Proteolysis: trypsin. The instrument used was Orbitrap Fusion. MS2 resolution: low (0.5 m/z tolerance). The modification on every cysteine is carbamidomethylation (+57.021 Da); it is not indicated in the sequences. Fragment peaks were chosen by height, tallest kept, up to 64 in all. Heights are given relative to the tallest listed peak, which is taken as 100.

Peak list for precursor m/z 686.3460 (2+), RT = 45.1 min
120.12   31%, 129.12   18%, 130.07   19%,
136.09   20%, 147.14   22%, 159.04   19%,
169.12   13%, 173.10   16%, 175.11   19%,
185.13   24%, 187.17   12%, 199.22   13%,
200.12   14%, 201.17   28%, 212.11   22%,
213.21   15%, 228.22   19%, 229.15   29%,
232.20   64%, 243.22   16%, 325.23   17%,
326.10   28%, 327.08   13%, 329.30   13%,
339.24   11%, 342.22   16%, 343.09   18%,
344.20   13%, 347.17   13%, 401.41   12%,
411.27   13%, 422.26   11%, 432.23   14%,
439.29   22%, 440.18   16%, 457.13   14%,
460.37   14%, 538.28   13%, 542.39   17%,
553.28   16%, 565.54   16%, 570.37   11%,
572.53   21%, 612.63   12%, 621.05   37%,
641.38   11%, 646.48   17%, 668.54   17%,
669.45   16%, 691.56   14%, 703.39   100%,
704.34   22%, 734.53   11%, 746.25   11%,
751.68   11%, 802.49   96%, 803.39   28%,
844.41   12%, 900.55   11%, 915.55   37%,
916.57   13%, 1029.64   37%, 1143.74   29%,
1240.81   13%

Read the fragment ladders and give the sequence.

A neutral mass of 1370.677 Da follows from the precursor at m/z 686.3460 with charge 2+.

y-ion series, C-terminus onward, starting at 19.018 (water plus a proton):
y1 175.11: +156.09 = R
y2 232.20: +57.09 = G
y3 347.17: +114.97 = D
y4 460.37: +113.20 = L/I
y5 646.48: +186.11 = W
y6 703.39: +56.91 = G
y7 802.49: +99.10 = V
y8 915.55: +113.06 = L/I
y9 1029.64: +114.09 = N
y10 1143.74: +114.10 = N
y11 1240.81: +97.07 = P
Last y ion to MH+: 130.87 = M

b series | from N-terminus | start H+ (1.007):
b2 229.15: +228.14 = perhaps D + L/I, or E + V, or M + P, or N + N (order unknown)
b3 343.09: +113.94 = N
b4 457.13: +114.04 = N
b5 570.37: +113.24 = L/I

Matched to MPNNLVGWLDGR, 1370.677 Da calc. Note that the steps do not separate L from I.

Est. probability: 99%
Peak identities: 159.04 immonium W | 175.11 y1 | 201.17 a2 | 229.15 b2 | 232.20 y2 | 325.23 b3-H2O | 326.10 b3-NH3 | 343.09 b3 | 347.17 y3 | 439.29 b4-H2O | 457.13 b4 | 460.37 y4 | 542.39 a5 | 553.28 b5-NH3 | 570.37 b5 | 572.53 y10++ | 621.05 y11++ | 641.38 a6 | 646.48 y5 | 703.39 y6 | 704.34 y6 13C | 802.49 y7 | 803.39 y7 13C | 915.55 y8 | 916.57 y8 13C | 1029.64 y9 | 1143.74 y10 | 1240.81 y11